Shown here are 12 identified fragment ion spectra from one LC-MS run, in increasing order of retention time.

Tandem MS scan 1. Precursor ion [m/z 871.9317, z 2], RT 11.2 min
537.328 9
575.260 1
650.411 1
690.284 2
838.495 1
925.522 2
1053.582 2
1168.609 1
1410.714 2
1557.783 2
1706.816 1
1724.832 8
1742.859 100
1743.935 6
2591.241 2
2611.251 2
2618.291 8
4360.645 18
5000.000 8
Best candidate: GQFNQDQSSTLPHKR
Match confidence: 0.90
Explained peaks: 537.328 -> y4, 650.411 -> y5, 838.495 -> y7, 925.522 -> y8, 1053.582 -> y9, 1168.609 -> y10, 1410.714 -> y12, 1557.783 -> y13, 575.260 -> b5, 690.284 -> b6, 1742.859 -> precursor

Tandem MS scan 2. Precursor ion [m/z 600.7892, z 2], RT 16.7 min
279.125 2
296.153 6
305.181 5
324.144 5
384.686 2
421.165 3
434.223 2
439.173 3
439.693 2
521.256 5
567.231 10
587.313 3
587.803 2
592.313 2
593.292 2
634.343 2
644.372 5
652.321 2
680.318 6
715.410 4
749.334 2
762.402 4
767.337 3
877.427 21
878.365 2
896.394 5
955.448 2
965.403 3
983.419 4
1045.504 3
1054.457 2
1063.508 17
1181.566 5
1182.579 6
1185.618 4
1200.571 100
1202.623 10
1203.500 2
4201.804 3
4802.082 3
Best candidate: QWDHISESAK
Match confidence: 0.99
Explained peaks: 305.181 -> y3, 434.223 -> y4, 521.256 -> y5, 634.343 -> y6, 567.231 -> b4, 680.318 -> b5, 767.337 -> b6, 896.394 -> b7, 983.419 -> b8, 1054.457 -> b9, 749.334 -> b6-H2O, 439.693 -> b7-H2O++, 965.403 -> b8-H2O, 652.321 -> a5, 1200.571 -> precursor

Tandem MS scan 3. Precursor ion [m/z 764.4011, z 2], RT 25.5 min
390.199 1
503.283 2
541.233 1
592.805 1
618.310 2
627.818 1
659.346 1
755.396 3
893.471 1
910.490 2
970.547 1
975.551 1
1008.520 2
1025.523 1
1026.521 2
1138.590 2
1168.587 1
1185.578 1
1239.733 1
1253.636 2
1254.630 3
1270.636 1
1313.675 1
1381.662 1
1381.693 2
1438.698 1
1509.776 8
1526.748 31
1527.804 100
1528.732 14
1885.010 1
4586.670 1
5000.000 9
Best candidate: IFRENHLDIDQK
Match confidence: 0.90
Explained peaks: 390.199 -> y3, 503.283 -> y4, 618.310 -> y5, 910.490 -> b7, 1025.523 -> b8, 1138.590 -> b9, 1253.636 -> b10, 1381.693 -> b11, 893.471 -> b7-NH3, 755.396 -> precursor-H2O++

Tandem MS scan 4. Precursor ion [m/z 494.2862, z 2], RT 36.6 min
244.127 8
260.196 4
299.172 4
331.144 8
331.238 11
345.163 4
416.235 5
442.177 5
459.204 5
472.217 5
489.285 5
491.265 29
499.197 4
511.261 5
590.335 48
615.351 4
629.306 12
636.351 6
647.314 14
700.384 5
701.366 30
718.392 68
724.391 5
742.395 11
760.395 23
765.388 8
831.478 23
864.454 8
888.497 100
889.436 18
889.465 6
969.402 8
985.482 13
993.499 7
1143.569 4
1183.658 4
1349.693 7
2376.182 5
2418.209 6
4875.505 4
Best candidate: VGLQVC(cam)AIK
Match confidence: 0.99
Explained peaks: 260.196 -> y2, 331.238 -> y3, 491.265 -> y4, 590.335 -> y5, 718.392 -> y6, 831.478 -> y7, 888.497 -> y8, 701.366 -> y6-NH3, 299.172 -> internal GLQ, 331.144 -> internal VC(cam)A, 459.204 -> internal QVC(cam)A
Likely also present: KPFIEVEFKGER [z=3] - 615.351 -> b5, 636.351 -> y5, 765.388 -> y6, 864.454 -> y7, 993.499 -> y8

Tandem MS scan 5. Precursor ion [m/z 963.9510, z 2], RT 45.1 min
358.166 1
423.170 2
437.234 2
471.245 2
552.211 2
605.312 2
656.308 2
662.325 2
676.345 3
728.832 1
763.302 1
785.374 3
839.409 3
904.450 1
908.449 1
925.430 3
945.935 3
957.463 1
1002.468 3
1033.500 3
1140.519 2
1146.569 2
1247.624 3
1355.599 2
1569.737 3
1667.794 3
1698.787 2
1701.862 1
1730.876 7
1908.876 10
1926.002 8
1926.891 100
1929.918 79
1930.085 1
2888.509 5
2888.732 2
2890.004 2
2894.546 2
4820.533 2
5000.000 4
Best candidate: EVELTSEHYYATTMPR
Match confidence: 0.90
Explained peaks: 605.312 -> y5, 676.345 -> y6, 839.409 -> y7, 1002.468 -> y8, 1355.599 -> y11, 728.832 -> y12++, 1569.737 -> y13, 785.374 -> y13++, 1698.787 -> y14, 358.166 -> b3, 471.245 -> b4, 925.430 -> b8, 1926.891 -> precursor

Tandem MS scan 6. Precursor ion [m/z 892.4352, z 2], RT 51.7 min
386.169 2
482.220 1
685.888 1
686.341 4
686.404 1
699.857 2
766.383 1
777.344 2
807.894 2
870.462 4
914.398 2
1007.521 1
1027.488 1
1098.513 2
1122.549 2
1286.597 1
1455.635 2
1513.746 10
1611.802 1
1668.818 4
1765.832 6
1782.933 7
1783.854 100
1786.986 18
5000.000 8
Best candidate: DGVNLYDHLAHC(cam)ITR
Match confidence: 0.90
Explained peaks: 686.341 -> y5, 870.462 -> y7, 1007.521 -> y8, 1122.549 -> y9, 699.857 -> y11++, 1611.802 -> y13, 1668.818 -> y14, 386.169 -> b4, 777.344 -> b7, 914.398 -> b8, 1027.488 -> b9, 1098.513 -> b10, 482.220 -> b5-NH3, 1783.854 -> precursor

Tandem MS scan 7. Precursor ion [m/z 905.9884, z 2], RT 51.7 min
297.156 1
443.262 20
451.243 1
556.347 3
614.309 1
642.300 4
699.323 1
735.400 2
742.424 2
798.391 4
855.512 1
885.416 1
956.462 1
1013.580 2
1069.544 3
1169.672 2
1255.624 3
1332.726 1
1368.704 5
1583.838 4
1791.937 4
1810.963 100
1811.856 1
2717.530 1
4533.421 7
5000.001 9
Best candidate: VQNHYGVSALWIPAQK
Match confidence: 0.99
Explained peaks: 443.262 -> y4, 556.347 -> y5, 742.424 -> y6, 855.512 -> y7, 1013.580 -> y9, 1169.672 -> y11, 1332.726 -> y12, 735.400 -> y13++, 1583.838 -> y14, 642.300 -> b5, 699.323 -> b6, 798.391 -> b7, 885.416 -> b8, 956.462 -> b9, 1069.544 -> b10, 1255.624 -> b11, 1368.704 -> b12, 614.309 -> a5, 1810.963 -> precursor, 297.156 -> internal PAQ

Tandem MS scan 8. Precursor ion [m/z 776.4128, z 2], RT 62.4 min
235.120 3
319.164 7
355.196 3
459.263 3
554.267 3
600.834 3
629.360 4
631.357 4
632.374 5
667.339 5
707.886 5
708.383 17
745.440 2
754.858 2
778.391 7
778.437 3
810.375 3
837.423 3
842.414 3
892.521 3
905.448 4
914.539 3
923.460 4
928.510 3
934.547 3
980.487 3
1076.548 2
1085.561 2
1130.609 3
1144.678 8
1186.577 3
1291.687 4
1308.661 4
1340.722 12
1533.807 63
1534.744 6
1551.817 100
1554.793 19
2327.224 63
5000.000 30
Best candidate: HPELFDALGISQPK
Match confidence: 0.90
Explained peaks: 459.263 -> y4, 629.360 -> y6, 928.510 -> y9, 707.886 -> y13++, 235.120 -> b2, 810.375 -> b7, 923.460 -> b8, 980.487 -> b9, 1308.661 -> b12, 355.196 -> y3-NH3, 905.448 -> b8-H2O, 1551.817 -> precursor

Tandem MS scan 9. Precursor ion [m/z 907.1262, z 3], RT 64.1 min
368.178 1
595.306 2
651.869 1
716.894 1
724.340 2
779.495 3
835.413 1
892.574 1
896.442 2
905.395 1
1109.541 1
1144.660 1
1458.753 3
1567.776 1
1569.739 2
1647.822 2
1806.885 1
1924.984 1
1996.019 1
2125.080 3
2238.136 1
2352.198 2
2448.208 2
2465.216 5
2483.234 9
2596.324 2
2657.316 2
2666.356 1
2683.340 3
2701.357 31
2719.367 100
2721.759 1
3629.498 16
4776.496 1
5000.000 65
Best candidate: HVMNLEAVNTYEGTH(ox)DIHALILGR
Match confidence: 0.90
Explained peaks: 779.495 -> y7, 892.574 -> y8, 1924.984 -> y17, 1996.019 -> y18, 2125.080 -> y19, 2238.136 -> y20, 2352.198 -> y21, 2483.234 -> y22, 368.178 -> b3, 595.306 -> b5, 724.340 -> b6, 1109.541 -> b10, 2465.216 -> y22-H2O, 905.395 -> b16-H2O++, 2719.367 -> precursor

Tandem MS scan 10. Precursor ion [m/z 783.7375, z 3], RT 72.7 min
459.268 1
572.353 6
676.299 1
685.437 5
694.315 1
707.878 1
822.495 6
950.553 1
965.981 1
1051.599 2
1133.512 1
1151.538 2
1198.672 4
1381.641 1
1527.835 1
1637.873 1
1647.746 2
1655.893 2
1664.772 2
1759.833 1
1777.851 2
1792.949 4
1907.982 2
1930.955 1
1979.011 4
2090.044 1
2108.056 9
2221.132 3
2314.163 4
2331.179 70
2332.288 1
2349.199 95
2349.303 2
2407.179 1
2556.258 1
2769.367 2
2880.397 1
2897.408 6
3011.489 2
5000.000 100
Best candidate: QLEADHQITDFTQHIINIGR
Match confidence: 0.99
Explained peaks: 459.268 -> y4, 572.353 -> y5, 685.437 -> y6, 822.495 -> y7, 950.553 -> y8, 1051.599 -> y9, 1198.672 -> y10, 707.878 -> y12++, 1527.835 -> y13, 1655.893 -> y14, 1792.949 -> y15, 1907.982 -> y16, 1979.011 -> y17, 2108.056 -> y18, 2221.132 -> y19, 694.315 -> b6, 1151.538 -> b10, 1664.772 -> b14, 1777.851 -> b15, 1637.873 -> y14-H2O, 2090.044 -> y18-H2O, 676.299 -> b6-H2O, 1133.512 -> b10-H2O, 1381.641 -> b12-H2O, 1647.746 -> b14-NH3, 1759.833 -> b15-H2O, 2349.199 -> precursor

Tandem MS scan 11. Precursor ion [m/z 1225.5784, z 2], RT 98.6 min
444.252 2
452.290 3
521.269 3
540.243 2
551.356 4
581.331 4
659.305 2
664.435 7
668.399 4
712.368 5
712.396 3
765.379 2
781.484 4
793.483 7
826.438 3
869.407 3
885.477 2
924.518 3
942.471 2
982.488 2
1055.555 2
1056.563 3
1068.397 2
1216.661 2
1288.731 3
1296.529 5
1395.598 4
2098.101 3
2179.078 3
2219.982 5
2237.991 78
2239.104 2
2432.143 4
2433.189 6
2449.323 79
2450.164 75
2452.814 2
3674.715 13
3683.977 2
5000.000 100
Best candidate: LVPQLLEMMVDLDDDSDWSTK
Match confidence: 0.90
Explained peaks: 521.269 -> y4, 1068.397 -> y9, 1296.529 -> y11, 1395.598 -> y12, 2237.991 -> y19, 551.356 -> b5, 664.435 -> b6, 793.483 -> b7, 924.518 -> b8, 1055.555 -> b9, 2219.982 -> y19-H2O, 581.331 -> internal PQLLE, 712.368 -> internal PQLLEM, 1056.563 -> b9 iso1

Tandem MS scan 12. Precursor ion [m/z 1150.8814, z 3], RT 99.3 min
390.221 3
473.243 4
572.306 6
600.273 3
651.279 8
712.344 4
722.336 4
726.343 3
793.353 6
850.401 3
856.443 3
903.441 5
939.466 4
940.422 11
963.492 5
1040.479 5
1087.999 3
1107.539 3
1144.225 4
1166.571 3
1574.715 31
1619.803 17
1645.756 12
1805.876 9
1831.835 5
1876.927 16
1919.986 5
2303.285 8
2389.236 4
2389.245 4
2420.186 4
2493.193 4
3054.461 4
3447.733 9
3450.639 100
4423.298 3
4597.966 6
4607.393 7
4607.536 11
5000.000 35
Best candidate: DPLFVYDLGSAVGDVAWAPYSSTVFAAC(cam)TADGK
Match confidence: 0.90
Explained peaks: 651.279 -> y6, 793.353 -> y8, 940.422 -> y9, 1574.715 -> y15, 1645.756 -> y16, 1831.835 -> y17, 473.243 -> b4, 572.306 -> b5, 850.401 -> b7, 963.492 -> b8, 1107.539 -> b10, 1619.803 -> b16, 1805.876 -> b17, 1876.927 -> b18, 2493.193 -> b24-H2O, 3450.639 -> precursor

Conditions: The sample was taken from Adineta vaga. Conditions of this sample: material: whole animal soluble protein extract. The peptides come from proteins digested with trypsin. Instrument used: timsTOF Pro.